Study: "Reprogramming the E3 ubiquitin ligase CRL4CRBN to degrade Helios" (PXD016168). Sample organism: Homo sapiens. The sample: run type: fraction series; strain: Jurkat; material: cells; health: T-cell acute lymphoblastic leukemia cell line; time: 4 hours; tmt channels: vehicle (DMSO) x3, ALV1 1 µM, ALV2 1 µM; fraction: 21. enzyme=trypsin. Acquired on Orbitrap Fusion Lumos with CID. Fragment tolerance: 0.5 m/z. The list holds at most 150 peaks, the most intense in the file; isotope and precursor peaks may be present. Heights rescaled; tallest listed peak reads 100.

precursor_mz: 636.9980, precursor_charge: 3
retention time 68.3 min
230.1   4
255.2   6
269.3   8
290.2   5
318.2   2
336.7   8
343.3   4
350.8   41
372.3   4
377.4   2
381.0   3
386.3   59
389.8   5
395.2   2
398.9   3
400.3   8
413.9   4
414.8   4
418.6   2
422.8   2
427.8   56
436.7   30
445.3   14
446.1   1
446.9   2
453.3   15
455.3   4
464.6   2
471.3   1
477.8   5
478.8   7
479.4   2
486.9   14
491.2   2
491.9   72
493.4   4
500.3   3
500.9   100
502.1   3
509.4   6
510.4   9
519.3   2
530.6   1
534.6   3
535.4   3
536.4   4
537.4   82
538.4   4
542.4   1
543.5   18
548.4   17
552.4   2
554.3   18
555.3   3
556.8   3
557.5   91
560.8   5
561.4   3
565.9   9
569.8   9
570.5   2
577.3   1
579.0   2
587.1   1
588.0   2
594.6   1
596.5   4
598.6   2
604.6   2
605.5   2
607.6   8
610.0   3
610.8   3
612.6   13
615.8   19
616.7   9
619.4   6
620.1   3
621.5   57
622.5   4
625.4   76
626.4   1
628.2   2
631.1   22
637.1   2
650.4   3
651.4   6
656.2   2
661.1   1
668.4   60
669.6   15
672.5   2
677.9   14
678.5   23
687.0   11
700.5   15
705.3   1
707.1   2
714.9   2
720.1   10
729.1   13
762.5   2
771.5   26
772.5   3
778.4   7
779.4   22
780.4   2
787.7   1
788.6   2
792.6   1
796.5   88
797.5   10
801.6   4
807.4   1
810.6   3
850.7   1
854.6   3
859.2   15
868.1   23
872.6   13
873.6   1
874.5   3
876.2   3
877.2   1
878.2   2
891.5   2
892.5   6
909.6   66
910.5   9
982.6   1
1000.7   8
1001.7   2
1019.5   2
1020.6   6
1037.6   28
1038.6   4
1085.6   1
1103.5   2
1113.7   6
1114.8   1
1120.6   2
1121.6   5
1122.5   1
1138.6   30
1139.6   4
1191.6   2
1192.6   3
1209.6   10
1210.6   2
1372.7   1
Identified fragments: 290.2 is y2 +DR; 453.3 is y3 +Y; 554.3 is y4 +T; 668.4 is y5 +N; 796.5 is y6 +Q; 909.6 is y7 +L; 455.3 is y7++; 1037.6 is y8 +Q; 1138.6 is y9 +T; 569.8 is y9++; 1209.6 is y10 +A; 605.5 is y10++; 687.0 is y11++ +Y; 343.3 is b1 +[+229.1629]-L; 400.3 is b2 +G; 537.4 is b3 +H; 269.3 is b3++; 700.5 is b4 +Y; 350.8 is b4++; 771.5 is b5 +A; 386.3 is b5++; 872.6 is b6 +T; 436.7 is b6++; 1000.7 is b7 +Q; 500.9 is b7++; 1113.7 is b8 +L; 557.5 is b8++; 621.5 is b9++ +Q; 729.1 is b11++ +NT; 810.6 is b12++ +Y; 868.1 is b13++ +D; 536.4 is y4-H2O; 650.4 is y5-H2O; 651.4 is y5-NH3; 778.4 is y6-H2O; 779.4 is y6-NH3; 891.5 is y7-H2O; 892.5 is y7-NH3; 1020.6 is y8-NH3; 510.4 is y8-H2O++; 1191.6 is y10-H2O; 854.6 is b6-H2O; 491.9 is b7-H2O++; 548.4 is b8-H2O++; 612.6 is b9-H2O++; 669.6 is b10-H2O++; 720.1 is b11-H2O++; 859.2 is b13-H2O++; 372.3 is a2; 509.4 is a3; 631.1 is precursor-H2O+++; 538.4 is b3 13C; 555.3 is y4 13C; 772.5 is b5 13C; 780.4 is y6-NH3 13C; 797.5 is y6 13C; 873.6 is b6 13C; 910.5 is y7 13C; 1001.7 is b7 13C; 1038.6 is y8 13C; 1114.8 is b8 13C; 1139.6 is y9 13C; 1210.6 is y10 13C
Top candidate: [+229.1629]-LGHYATQLQNTYDR (99%)
Chemical formula: C81[13C]4H130N23[15N]O26; Monoisotopic mass: 1907.9693 Da; Intensity explained: 73%; Backbone bonds with an ion: 13 of 13; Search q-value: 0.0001; From protein: Signal transducer and activator of transcription 5B (STAT5B, P51692); Residues: 87-100; Precursor neutral mass: 1907.972 Da; Residues whose order the peaks leave open: none